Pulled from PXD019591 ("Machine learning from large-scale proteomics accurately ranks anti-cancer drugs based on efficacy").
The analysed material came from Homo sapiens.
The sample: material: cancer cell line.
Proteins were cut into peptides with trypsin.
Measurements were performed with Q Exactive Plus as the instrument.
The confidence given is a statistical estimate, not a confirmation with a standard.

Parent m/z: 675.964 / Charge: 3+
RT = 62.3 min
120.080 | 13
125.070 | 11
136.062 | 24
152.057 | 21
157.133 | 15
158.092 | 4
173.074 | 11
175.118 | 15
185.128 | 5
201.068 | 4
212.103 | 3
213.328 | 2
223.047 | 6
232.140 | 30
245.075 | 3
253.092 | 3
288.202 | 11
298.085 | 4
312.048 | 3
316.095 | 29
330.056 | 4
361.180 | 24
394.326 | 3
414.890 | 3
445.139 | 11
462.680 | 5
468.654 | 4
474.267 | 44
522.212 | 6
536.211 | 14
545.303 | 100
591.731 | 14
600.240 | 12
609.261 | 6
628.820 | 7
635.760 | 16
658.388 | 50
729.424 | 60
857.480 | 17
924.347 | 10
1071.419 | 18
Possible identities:
1. S[Phospho]MDELNHDFQALALEGR: firm, 99%
Molecular formula: C82H129N24O32PS | Share of listed intensity explained: 79% | Backbone bonds with an ion: 9 of 16 | Taxon: Homo sapiens | Measured neutral mass: 2024.870 Da | Order not fixed by the main ion series: S1-N6, H7-F9
What each peak is: 120.08 -> Imm-F, 157.13 -> internal AL-CO, 158.09 -> y1-NH3, 175.12 -> y1, 185.13 -> internal AL, 201.07 -> b2-H3PO4, 232.14 -> y2, 245.08 -> internal DE, 253.09 -> internal HD, 316.10 -> b3-H3PO4, 361.18 -> y3, 445.14 -> b4-H3PO4, 462.68 -> b8-H3PO4²⁺, 474.27 -> y4, 536.21 -> b9-H3PO4²⁺, 545.30 -> y5, 600.24 -> b10-H3PO4²⁺, 628.82 -> y11²⁺, 635.76 -> b11-H3PO4²⁺, 658.39 -> y6, 729.42 -> y7, 857.48 -> y8, 924.35 -> b8-H3PO4, 1071.42 -> b9-H3PO4